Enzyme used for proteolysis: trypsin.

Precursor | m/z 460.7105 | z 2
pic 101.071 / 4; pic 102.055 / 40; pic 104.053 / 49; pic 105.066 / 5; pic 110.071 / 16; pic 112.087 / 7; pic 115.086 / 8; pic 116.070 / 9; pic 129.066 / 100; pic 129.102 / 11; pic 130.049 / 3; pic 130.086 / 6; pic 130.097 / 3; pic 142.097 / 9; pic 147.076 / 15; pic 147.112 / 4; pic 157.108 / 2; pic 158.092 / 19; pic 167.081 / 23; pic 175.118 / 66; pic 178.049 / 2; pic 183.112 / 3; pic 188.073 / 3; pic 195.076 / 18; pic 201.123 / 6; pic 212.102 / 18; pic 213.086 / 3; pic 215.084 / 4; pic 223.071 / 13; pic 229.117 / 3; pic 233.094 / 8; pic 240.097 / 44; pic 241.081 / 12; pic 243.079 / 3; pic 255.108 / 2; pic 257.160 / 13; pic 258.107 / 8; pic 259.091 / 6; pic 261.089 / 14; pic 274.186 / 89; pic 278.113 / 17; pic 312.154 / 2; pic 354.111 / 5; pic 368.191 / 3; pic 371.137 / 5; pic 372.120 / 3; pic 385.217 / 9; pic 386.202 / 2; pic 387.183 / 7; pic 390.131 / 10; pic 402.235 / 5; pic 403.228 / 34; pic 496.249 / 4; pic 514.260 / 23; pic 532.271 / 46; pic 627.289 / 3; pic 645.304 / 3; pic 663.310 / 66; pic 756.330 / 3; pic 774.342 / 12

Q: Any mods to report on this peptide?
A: None to report.

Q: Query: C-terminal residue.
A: The residue is arginine (R).

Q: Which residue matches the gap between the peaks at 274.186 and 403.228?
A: The gap amounts to 129.042; the matching residue is glutamate (E) at residue mass 129.043.

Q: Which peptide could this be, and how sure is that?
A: EQMEEVR (99%)

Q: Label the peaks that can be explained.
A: 175.118 (y1), 274.186 (y2), 403.228 (y3), 532.271 (y4), 663.310 (y5), 258.107 (b2), 157.108 (y1-H2O), 158.092 (y1-NH3), 257.160 (y2-NH3), 385.217 (y3-H2O), 386.202 (y3-NH3), 514.260 (y4-H2O), 645.304 (y5-H2O), 774.342 (y6-NH3), 387.183 (y6-H2O²⁺), 240.097 (b2-H2O), 241.081 (b2-NH3), 371.137 (b3-H2O), 372.120 (b3-NH3), 102.055 (a1), 201.123 (EV-CO internal), 229.117 (EV internal), 233.094 (ME-CO internal), 243.079 (ME-H2O internal), 259.091 (EE internal), 261.089 (ME internal), 390.131 (MEE internal), 101.071 (Imm-Q), 104.053 (Imm-M), 112.087 (Imm-R-NH3)

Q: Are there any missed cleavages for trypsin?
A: No.

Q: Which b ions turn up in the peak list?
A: b2.

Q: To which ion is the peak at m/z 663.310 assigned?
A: m/z 663.310, ion y5, the last 5 residues (MEEVR), charge 1+.